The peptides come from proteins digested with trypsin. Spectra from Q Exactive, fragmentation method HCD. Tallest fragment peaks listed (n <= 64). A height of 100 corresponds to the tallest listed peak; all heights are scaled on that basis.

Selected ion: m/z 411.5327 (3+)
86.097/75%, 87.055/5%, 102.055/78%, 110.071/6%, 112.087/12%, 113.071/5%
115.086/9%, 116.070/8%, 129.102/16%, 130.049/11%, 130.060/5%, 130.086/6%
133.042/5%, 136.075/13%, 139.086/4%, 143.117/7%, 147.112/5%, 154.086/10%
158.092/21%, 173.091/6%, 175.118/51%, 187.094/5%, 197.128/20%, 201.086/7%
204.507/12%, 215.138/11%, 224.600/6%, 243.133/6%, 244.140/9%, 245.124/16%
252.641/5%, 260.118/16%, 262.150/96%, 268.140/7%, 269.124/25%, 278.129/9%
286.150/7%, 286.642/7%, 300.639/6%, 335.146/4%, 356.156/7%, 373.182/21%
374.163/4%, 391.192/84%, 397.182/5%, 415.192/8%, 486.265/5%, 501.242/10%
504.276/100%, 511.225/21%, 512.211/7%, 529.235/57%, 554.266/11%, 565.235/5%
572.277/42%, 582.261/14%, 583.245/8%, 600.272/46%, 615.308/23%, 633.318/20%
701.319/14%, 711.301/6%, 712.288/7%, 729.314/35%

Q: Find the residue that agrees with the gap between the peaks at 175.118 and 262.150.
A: Subtraction gives 87.032, which matches the residue mass of serine (S) (87.032).

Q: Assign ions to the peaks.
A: 175.118 is y1+ +R, 262.150 is y2+ +S, 391.192 is y3+ +E, 504.276 is y4+ +L, 252.641 is y4++, 633.318 is y5+ +E, 286.150 is b2+ +ER, 415.192 is b3+ +E, 529.235 is b4+ +N, 600.272 is b5+ +A, 300.639 is b5++, 729.314 is b6+ +E, 158.092 is y1-NH3+, 244.140 is y2-H2O+, 245.124 is y2-NH3+, 373.182 is y3-H2O+, 374.163 is y3-NH3+, 187.094 is y3-H2O++, 486.265 is y4-H2O+, 615.308 is y5-H2O+, 268.140 is b2-H2O+, 269.124 is b2-NH3+, 397.182 is b3-H2O+, 511.225 is b4-H2O+, 512.211 is b4-NH3+, 582.261 is b5-H2O+, 583.245 is b5-NH3+, 711.301 is b6-H2O+, 712.288 is b6-NH3+, 356.156 is b6-H2O++, 102.055 is a1+, 501.242 is a4+, 572.277 is a5+, 701.319 is a6+, 173.091 is AE-CO internal, 201.086 is AE internal, 215.138 is EL-CO internal, 243.133 is EL internal, 86.097 is immonium L/I, 87.055 is immonium N, 112.087 is immonium R-NH3

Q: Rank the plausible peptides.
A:
1) ERENAELESR | 99%

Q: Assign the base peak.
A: The ion y4+ accounts for m/z 504.276: the last 4 residues (LESR), charge 1+.